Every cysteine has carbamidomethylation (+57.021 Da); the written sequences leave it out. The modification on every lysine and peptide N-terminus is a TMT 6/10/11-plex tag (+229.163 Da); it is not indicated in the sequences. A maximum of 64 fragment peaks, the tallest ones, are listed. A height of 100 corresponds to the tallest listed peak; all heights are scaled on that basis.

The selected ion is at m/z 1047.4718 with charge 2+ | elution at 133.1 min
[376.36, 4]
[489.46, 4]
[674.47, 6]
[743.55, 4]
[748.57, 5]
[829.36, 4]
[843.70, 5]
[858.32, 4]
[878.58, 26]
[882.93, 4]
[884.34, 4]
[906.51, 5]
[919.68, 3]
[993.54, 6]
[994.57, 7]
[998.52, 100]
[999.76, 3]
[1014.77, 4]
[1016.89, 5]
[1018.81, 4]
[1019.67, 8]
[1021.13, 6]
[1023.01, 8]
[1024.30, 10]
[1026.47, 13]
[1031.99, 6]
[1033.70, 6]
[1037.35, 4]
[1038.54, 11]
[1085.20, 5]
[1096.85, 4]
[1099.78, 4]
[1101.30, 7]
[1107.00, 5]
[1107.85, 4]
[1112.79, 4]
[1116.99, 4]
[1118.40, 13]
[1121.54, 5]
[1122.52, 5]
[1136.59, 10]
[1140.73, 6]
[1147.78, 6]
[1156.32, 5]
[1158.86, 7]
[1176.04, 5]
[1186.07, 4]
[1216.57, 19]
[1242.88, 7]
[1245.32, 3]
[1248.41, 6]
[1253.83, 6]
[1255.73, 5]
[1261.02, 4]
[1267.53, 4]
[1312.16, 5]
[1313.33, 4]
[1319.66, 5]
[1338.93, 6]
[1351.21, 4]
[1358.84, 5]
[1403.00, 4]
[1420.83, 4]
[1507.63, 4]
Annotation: 376.36 = y1; 489.46 = y2; 674.47 = b4; 743.55 = b5-H3PO4; 878.58 = y5; 993.54 = y6; 998.52 = parent-H3PO4(2+); 1038.54 = parent-H2O(2+); 1118.40 = b8-H3PO4; 1216.57 = b8; 1253.83 = y8; 1420.83 = y9; 1507.63 = b11-H3PO4
Candidate: AEEDS(ph)MEDPYELK [99%]
PTMs: phosphorylation on S5 | Formula: C81[13C]8H139N16[15N]2O35PS | Error: -1.3 ppm | Cleavages seen: 6 of 12 | From protein: Protein piccolo (Pclo, Q9QYX7) | Residues: 4038-4050 | Taxon: Mus musculus | Observed mass: 2092.929 Da | Order not shown by the fragments: A1-D4, M6-E7, P9-E11

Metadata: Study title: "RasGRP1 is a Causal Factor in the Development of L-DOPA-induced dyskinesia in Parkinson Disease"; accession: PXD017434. The sample derives from Mus musculus. Recorded for this sample: material: striatum; treatment: L-DOPA; extract: phosphopeptide enrichment (Fe-NTA). The digestion used trypsin. Spectra were recorded on Orbitrap Fusion using CID fragmentation. Fragment tolerance: 0.5 m/z.